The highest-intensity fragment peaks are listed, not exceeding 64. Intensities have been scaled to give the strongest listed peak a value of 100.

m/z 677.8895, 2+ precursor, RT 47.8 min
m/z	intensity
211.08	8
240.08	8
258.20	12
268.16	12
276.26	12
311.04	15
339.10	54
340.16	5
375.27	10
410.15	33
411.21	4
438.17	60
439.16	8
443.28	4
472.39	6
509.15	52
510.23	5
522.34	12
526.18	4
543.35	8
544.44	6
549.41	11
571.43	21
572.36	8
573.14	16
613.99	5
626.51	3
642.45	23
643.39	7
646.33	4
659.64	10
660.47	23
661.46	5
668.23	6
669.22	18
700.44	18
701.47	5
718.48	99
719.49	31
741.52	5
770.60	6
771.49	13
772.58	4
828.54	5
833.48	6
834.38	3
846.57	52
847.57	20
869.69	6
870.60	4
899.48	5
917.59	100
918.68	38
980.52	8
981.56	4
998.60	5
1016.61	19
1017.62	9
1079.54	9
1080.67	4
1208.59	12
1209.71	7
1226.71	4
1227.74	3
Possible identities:
* (-17.03)-QVGAVAKPVFVEK (confident, 99%)
Modifications: cyclisation to pyroglutamate on the N-terminus
Backbone bonds with an ion: 10 of 12
Organism: Bacteroides thetaiotaomicron
Neutral mass: 1353.764 Da
Residues the ladder does not order: Q1-V2, P8-V9
Explained peaks: b2 211.08 | a3 240.08 | y2-H2O 258.20 | b3 268.16 | y2 276.26 | b4 339.10 | y3 375.27 | b5 438.17 | b5+i 439.16 | b6 or y9²⁺ 509.15 | y4 522.34 | y11²⁺ 573.14 | prec-H2O²⁺ 669.22 | y6-H2O 700.44 | y6 718.48 | y6+i 719.49 | y7-H2O 828.54 | b9 833.48 | b9+i 834.38 | y7 846.57 | y7+i 847.57 | y8-H2O 899.48 | y8 917.59 | y8+i 918.68 | b10 980.52 | b10+i 981.56 | y9-H2O 998.60 | y9 1016.61 | y9+i 1017.62 | b11 1079.54 | b11+i 1080.67 | b12 1208.59 | b12+i 1209.71 | y12-NH3 1226.71 | y12-NH3+i 1227.74

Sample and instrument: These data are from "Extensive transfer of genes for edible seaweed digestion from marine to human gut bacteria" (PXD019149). Sampled organism(s): Bacteroides thetaiotaomicron. Proteins were digested with trypsin. Note that the data were acquired on LTQ Orbitrap Classic with CID fragmentation. MS2 resolution: low (0.5 m/z tolerance).